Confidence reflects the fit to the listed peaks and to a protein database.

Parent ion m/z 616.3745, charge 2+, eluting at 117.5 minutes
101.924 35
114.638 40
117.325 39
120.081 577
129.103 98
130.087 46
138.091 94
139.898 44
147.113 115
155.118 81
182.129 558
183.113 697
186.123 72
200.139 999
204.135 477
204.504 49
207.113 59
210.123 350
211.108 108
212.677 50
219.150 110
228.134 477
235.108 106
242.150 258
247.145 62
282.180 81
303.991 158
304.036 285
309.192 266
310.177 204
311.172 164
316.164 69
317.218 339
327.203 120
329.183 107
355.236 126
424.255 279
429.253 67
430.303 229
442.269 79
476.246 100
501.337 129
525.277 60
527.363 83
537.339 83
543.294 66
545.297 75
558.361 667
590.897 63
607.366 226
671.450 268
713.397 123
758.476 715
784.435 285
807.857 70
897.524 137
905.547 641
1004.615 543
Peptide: QVVFSIGALLGK (0.99)
PTMs: none | Calculated monoisotopic mass: 1230.7336 Da | Error: +0.7 ppm | Matched intensity: 73% | Backbone bonds with an ion: 10 of 11 | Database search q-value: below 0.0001 | Source protein: Phosphoglucomutase/phosphomannomutase, alpha/beta/alpha domain II (glmM_1, A0AAI8MLR7) | Protein positions: 21-32 | Taxon: Helicobacter cinaedi
What each peak is:
101.924 35 none
114.638 40 none
117.325 39 none
120.081 577 immonium F
129.103 98 y(1)-18
130.087 46 y(1)-17
138.091 94 none
139.898 44 none
147.113 115 y(1)
155.118 81 none
182.129 558 none
183.113 697 none
186.123 72 y(2)-18
200.139 999 a(2)
204.135 477 y(2)
204.504 49 none
207.113 59 internal FS-28
210.123 350 b(2)-18
211.108 108 b(2)-17
212.677 50 none
219.150 110 internal VF-28
228.134 477 b(2)
235.108 106 internal FS
242.150 258 internal IGA
247.145 62 internal VF
282.180 81 none
303.991 158 none
304.036 285 none
309.192 266 b(3)-18
310.177 204 b(3)-17
311.172 164 none
316.164 69 none
317.218 339 y(3)
327.203 120 b(3)
329.183 107 internal SIGA
355.236 126 internal IGAL
424.255 279 none
429.253 67 none
430.303 229 y(4)
442.269 79 none
476.246 100 none
501.337 129 y(5)
525.277 60 none
527.363 83 none
537.339 83 none
543.294 66 b(5)-18
545.297 75 none
558.361 667 y(6)
590.897 63 none
607.366 226 prec-18^2+
671.450 268 y(7)
713.397 123 b(7)-18
758.476 715 y(8)
784.435 285 b(8)-18
807.857 70 none
897.524 137 b(9)-18
905.547 641 y(9)
1004.615 543 y(10)

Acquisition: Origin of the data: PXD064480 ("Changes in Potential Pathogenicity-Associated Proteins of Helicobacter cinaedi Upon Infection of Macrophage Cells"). The biological source of the sample is Helicobacter cinaedi CCUG 18818 = ATCC BAA-847. The sample: strain: ATCC BAA-847. The peptides come from proteins digested with trypsin. For these measurements the instrument was Q Exactive HF.